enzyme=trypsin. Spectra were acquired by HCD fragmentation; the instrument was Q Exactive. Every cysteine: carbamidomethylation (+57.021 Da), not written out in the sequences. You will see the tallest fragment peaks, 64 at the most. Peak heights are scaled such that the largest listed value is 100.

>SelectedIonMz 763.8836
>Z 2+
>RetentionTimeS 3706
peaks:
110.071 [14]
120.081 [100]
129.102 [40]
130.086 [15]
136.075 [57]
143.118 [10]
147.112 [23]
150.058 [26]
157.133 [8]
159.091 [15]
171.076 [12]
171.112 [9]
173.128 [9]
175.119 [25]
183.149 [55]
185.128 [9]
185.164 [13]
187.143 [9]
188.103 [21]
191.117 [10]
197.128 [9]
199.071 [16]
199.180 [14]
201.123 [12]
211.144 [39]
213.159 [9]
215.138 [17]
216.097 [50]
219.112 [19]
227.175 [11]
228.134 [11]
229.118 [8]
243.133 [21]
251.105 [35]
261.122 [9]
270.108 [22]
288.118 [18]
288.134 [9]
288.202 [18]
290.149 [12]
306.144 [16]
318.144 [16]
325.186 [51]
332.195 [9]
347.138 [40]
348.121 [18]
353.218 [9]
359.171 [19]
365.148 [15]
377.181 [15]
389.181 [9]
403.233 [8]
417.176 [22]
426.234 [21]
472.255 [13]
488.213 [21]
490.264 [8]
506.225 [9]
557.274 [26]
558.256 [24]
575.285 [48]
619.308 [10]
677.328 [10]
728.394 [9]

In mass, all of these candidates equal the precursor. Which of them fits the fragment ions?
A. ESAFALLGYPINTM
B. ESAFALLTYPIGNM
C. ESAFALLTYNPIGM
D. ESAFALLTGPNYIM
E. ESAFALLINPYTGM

Candidate A, ESAFALLGYPINTM. Ion matches (b and y): 7 for A, 4 for B, 4 for C, 4 for D and 4 for E.

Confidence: 0.99
Explained peaks: F immonium (120.081), Y immonium (136.075), y1 (150.058), b2-H2O (199.071), y2 (251.105), b3-H2O (270.108), b3 (288.118), internal-SAF-H2O (288.134), internal-AFA (290.149), internal-SAF (306.144), internal-GYP (318.144), internal-PIN (325.186), internal-FAL (332.195), y3-H2O (347.138), y3-NH3 (348.121), y3 (365.148), internal-SAFA (377.181), internal-AFAL (403.233), b4-H2O (417.176), internal-PINT (426.234), b5-H2O (488.213), b5 (506.225), y5-H2O (557.274), y5-NH3 (558.256), y5 (575.285), b6 (619.308)